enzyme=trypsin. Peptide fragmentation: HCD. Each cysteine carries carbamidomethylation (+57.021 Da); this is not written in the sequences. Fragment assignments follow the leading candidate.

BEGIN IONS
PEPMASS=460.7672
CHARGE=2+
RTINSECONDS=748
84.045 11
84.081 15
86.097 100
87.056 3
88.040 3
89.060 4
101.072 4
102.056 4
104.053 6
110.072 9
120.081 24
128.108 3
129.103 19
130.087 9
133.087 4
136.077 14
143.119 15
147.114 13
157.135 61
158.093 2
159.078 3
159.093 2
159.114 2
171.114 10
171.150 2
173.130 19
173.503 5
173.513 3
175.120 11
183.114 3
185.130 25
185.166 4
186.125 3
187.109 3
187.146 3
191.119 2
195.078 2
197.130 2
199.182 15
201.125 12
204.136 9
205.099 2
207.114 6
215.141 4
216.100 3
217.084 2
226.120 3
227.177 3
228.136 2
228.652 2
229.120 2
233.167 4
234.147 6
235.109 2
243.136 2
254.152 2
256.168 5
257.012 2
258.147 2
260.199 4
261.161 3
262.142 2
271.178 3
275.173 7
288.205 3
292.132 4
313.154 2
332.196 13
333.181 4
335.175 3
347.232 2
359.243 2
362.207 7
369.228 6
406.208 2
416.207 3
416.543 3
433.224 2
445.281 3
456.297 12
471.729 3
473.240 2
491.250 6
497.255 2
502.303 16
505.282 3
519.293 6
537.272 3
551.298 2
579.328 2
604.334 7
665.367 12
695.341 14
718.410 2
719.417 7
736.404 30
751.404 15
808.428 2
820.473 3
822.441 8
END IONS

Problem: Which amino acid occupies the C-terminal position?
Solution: K = lysine.

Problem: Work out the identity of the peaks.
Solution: y1 +K at 147.11, y2 +G at 204.14, y3 +A at 275.17, y4 +G at 332.20, y5 +L at 445.28, y6 +G at 502.30, y7 +Y at 665.37, y8 +A at 736.40, b2 +AI at 185.13, b3 +A at 256.17, y1-H2O at 129.10, y1-NH3 at 130.09, y2-H2O at 186.13, y2-NH3 at 187.11, y3-NH3 at 258.15, a2 at 157.14, internal GL-CO at 143.12, internal GL at 171.11, internal AY-CO at 207.11, internal GLG at 228.14, internal AY at 235.11, internal AYG at 292.13, imm. K-NH3 at 84.08, imm. L/I at 86.10, imm. Y at 136.08

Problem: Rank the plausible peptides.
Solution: AIAYGLGAGK (prob. 0.99)

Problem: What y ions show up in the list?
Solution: y1, y2, y3, y4, y5, y6, y7 and y8.

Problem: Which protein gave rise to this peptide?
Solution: Ribosome-associated molecular chaperone SSB2 (SSB2, P40150), residues 182 to 191 (shared; other genes: 1).

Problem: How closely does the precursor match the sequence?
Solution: Using the theoretical m/z of 460.7636, one obtains an error of +7.7 ppm.